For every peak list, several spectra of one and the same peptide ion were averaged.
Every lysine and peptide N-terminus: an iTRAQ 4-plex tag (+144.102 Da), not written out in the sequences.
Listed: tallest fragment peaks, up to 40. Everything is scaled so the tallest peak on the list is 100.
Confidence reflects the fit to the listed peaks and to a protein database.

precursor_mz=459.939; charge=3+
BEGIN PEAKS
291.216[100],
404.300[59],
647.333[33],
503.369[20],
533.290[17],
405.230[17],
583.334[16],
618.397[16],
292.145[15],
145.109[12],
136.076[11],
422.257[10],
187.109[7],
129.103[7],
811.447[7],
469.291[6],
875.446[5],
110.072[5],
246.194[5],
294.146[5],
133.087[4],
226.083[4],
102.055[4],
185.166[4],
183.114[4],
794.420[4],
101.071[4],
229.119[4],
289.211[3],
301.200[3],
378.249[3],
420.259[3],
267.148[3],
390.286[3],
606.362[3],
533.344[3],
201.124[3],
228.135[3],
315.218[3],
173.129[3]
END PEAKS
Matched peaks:
291.22 → y1
404.30 → y2
503.37 → y3
618.40 → y4
292.15 → b1
405.23 → b2
533.29 → b3
647.33 → b4
875.45 → b6
469.29 → b3-CH4SO
583.33 → b4-CH4SO
811.45 → b6-CH4SO
201.12 → internal-LD-CO
228.14 → internal-NL
229.12 → internal-LD
101.07 → imm. Q
145.11 → tag ion
Rank 1: M(ox)LQNLDVIK
Reliability: 99%
Modified residues: oxidation on M1
Calculated mass: 1376.7941 Da
Bond coverage: 8 of 8
Protein match: Plasmepsin II (PMII, Q8I6V3)
Location: 354-362
Residues whose order the peaks leave open: none

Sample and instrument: Sample source (organism): Plasmodium falciparum. Fragmentation type: HCD.